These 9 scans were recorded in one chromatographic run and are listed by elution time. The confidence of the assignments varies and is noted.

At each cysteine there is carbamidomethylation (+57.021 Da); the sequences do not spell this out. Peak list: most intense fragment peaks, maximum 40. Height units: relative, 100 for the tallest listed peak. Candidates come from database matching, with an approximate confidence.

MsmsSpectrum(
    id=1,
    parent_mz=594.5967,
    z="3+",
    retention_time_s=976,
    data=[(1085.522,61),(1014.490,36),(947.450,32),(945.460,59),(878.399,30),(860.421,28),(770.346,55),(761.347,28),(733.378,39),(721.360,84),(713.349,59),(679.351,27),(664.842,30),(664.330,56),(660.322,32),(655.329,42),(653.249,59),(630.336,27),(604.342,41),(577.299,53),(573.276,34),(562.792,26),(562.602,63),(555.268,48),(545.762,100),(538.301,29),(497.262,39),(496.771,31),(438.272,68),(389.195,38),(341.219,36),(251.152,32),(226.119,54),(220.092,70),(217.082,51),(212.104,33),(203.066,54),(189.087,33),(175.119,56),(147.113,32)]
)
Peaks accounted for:
  175.119 y1 +R
  573.276 y5
  761.347 y7 +TS
  860.421 y8 +V
  577.299 y11++ +PPV
  217.082 b2 +SE
  555.268 y5-H2O
  655.329 y13-H3PO4++
  189.087 a2
Plausible peptides:
1. SEASSS(ph)PPVVTSSSHSR, low, 60%
2. SEASS(ph)SPPVVTSSSHSR, very low, 15%
3. SEAS(ph)SSPPVVTSSSHSR, very low, 15%

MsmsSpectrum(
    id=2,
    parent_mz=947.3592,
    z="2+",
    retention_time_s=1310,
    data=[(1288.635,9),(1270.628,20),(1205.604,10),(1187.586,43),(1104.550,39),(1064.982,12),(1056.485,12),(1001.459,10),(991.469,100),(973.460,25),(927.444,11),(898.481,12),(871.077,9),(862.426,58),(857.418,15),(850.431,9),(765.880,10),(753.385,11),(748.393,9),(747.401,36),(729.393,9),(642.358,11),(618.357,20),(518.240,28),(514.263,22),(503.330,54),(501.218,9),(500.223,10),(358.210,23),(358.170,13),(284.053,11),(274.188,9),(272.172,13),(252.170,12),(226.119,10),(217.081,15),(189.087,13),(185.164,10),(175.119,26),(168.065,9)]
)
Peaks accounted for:
  358.210 y3 +PNK
  518.240 y4 +C
  857.418 y7 +PEI
  217.081 b2 +SE
  501.218 y4-NH3
  189.087 a2
Plausible peptides:
1. SETSS(ph)NPSS(ph)PEICPNK, very low, 20%
2. SET(ph)SSNPSS(ph)PEICPNK, very low, 10%
3. SETS(ph)S(ph)NPSSPEICPNK, very low, 10%
4. SETSSNPS(ph)S(ph)PEICPNK, very low, 10%

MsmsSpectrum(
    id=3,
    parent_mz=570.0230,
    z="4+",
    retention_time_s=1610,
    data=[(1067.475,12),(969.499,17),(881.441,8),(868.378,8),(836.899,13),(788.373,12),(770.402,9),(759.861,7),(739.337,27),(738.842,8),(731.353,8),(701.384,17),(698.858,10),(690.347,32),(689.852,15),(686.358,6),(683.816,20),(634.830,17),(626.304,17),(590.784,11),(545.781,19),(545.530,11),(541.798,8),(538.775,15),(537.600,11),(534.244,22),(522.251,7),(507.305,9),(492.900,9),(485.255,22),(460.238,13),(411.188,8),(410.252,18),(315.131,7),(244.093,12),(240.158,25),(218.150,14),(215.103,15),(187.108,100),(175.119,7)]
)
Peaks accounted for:
  731.353 y14++
  759.861 y15++ +G
  788.373 y16++ +G
  836.899 y17++ +P
  410.252 b4-H3PO4
  507.305 b5-H3PO4
  770.402 b17-H3PO4++
  545.530 parent-H3PO4++++
  545.781 parent-H3PO4++++ M+1
Plausible peptides:
1. RLGT(ph)PPGGGAAGKEHGNSVCFK, fairly high, 90%
Calculated monoisotopic mass: 2276.0522 Da | Bonds covered: 4 of 21

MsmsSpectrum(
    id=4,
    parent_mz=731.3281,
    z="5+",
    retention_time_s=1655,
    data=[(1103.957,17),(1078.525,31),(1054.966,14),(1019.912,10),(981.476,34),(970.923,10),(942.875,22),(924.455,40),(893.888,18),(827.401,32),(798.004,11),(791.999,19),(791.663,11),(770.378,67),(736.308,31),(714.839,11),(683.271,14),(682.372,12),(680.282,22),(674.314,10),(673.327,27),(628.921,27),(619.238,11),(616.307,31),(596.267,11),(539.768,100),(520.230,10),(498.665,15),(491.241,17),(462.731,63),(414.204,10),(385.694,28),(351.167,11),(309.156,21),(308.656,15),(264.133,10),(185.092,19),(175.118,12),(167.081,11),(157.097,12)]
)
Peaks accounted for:
  175.118 y1 +R
  616.307 y6
  308.656 y6++
  673.327 y7 +G
  770.378 y8 +P
  385.694 y8++
  827.401 y9 +G
  414.204 y9++
  924.455 y10 +P
  462.731 y10++
  981.476 y11 +G
  491.241 y11++
  1078.525 y12 +P
  539.768 y12++
  498.665 b8++
  619.238 b10++ +IQ
  683.271 b11++ +Q
  942.875 b17++
  628.921 b17+++
  1019.912 b19++ +PG
  680.282 b19+++
  1103.957 b21++ +PA
  736.308 b21+++
  893.888 b17-H3PO4++
  970.923 b19-H3PO4++
  1054.966 b21-H3PO4++
  157.097 PS-CO internal
  167.081 PS-H2O internal
  185.092 PS internal
  309.156 PGPG internal
  520.230 PGGHGN internal
Plausible peptides:
1. RDSDM(ox)AS(ph)HIQQPGGHGNPGPAPSPSPGPGPGPGASER, low, 45%
2. RDS(ph)DM(ox)ASHIQQPGGHGNPGPAPSPSPGPGPGPGASER, low, 45%

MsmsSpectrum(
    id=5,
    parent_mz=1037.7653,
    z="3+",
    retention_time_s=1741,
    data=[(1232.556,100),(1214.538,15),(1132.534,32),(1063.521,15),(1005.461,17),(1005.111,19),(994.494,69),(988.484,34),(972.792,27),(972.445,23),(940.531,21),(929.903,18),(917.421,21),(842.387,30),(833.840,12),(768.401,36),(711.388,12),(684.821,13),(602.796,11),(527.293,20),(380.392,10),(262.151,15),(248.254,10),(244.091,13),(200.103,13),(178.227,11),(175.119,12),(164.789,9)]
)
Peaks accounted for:
  175.119 y1 +R
  527.293 y5
  711.388 y7 +PS
  768.401 y8 +G
  994.494 y10 +PE
  917.421 b7
  1232.556 b10 +VTD
  1063.521 y11-H3PO4
  1214.538 b10-H2O
  1005.111 parent-H3PO4+++
Plausible peptides:
1. KRLDCEDVTDPSTEHS(ph)S(ph)PEGPSPGPTR, very low, 35%
2. KRLDCEDVTDPS(ph)TEHSS(ph)PEGPSPGPTR, very low, 30%
3. KRLDCEDVTDPST(ph)EHSS(ph)PEGPSPGPTR, very low, 20%

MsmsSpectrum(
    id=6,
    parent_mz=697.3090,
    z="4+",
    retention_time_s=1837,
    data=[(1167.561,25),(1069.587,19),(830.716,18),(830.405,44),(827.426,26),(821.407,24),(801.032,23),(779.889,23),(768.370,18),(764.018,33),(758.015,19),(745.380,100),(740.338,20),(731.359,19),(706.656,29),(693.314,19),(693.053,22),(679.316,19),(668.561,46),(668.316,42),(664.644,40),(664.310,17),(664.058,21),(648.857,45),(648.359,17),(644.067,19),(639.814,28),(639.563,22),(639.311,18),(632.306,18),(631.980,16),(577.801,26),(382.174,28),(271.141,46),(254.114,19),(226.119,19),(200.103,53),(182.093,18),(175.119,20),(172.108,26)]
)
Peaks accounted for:
  175.119 y1 +R
  827.426 y7
  577.801 y11++
  745.380 y14++ +PTH
  664.644 y18+++
  200.103 b2 +QA
  271.141 b3 +A
  779.889 y15-H3PO4++
  182.093 b2-H2O
  254.114 b3-NH3
  382.174 b4-NH3
  172.108 a2
  693.053 parent-NH3++++
Plausible peptides:
1. QAAQATGS(ph)PHTS(ph)PTHGGGRPMPMPVR, medium, 75%
2. QAAQAT(ph)GSPHTS(ph)PTHGGGRPMPMPVR, very low, 10%

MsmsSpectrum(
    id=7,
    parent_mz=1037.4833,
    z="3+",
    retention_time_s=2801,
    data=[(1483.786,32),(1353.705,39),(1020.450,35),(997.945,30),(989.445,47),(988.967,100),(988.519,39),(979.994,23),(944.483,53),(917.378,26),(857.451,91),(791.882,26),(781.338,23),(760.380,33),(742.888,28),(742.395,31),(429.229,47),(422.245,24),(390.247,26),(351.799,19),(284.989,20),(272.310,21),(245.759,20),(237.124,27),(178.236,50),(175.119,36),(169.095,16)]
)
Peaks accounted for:
  175.119 y1 +R
  390.247 y3 +SK
  857.451 y8
  429.229 y8++
  944.483 y9 +S
  1353.705 y14
  781.338 b7
Plausible peptides:
1. TSTYDNVPTS(ph)PQSQGNPAGALSPPASDSKR, very low, 35%
2. TSTYDNVPTSPQS(ph)QGNPAGALSPPASDSKR, very low, 15%
3. TSTYDNVPT(ph)SPQSQGNPAGALSPPASDSKR, very low, 5%

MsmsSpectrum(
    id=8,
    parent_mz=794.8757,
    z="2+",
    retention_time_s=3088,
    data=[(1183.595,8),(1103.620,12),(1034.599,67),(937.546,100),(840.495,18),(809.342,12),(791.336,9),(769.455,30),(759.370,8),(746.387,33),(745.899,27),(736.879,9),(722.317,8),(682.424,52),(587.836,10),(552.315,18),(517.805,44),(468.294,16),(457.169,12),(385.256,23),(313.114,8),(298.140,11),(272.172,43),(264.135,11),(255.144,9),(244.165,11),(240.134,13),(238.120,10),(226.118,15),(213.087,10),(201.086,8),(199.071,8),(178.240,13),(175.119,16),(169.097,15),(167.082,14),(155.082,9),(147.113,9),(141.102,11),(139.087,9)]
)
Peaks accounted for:
  175.119 y1 +R
  272.172 y2 +P
  385.256 y3 +I
  682.424 y6 +PSI
  769.455 y7 +S
  840.495 y8 +A
  937.546 y9 +P
  1034.599 y10 +P
  517.805 y10++
  255.144 y2-NH3
  1103.620 y11-H3PO4
  1183.595 y11-H2O
  552.315 y11-H3PO4++
  587.836 y12-H3PO4++
  457.169 b6-H3PO4
  722.317 b9-H3PO4
  809.342 b10-H3PO4
  141.102 PA-CO internal
  169.097 PA internal
Plausible peptides:
1. GSDGAS(ph)PPASPSIIPR, high, 99%
Calculated monoisotopic mass: 1587.7294 Da | Bonds covered: 8 of 15

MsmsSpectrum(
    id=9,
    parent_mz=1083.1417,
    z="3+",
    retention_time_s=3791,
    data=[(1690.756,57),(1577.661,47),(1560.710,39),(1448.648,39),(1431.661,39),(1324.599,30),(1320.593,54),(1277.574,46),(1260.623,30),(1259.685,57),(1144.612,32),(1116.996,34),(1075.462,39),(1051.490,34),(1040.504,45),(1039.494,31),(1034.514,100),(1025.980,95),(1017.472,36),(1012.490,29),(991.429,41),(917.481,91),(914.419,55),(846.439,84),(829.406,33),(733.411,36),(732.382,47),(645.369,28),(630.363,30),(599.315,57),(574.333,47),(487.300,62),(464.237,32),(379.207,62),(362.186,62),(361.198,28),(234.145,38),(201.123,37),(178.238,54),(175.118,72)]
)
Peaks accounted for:
  175.118 y1 +R
  487.300 y4 +PSK
  574.333 y5 +S
  645.369 y6 +A
  846.439 y8 +NS
  917.481 y9 +A
  1144.612 y11 +NL
  1431.661 y14 +GDD
  1560.710 y15 +E
  829.406 y8-NH3
  1116.996 b20-H3PO4++
  201.123 a2
Plausible peptides:
1. DIKFDDS(ph)DTEQIAEEGDDNLANSASPSKR, medium, 65%
2. DIKFDDSDT(ph)EQIAEEGDDNLANSASPSKR, very low, 25%

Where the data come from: Derived from Mus musculus. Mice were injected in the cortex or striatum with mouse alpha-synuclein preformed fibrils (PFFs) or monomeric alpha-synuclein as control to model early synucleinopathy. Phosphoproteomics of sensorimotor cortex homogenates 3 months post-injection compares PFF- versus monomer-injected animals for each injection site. Sample details: strain: C57; material: sensorimotor cortex homogenate; treatment: monomeric alpha-synuclein (control); time: 3 months post-injection; extract: phosphopeptide enrichment (PolyMAC). Peptides were generated by digestion with trypsin. The instrument in this experiment was Orbitrap Fusion Lumos; ions were fragmented by HCD.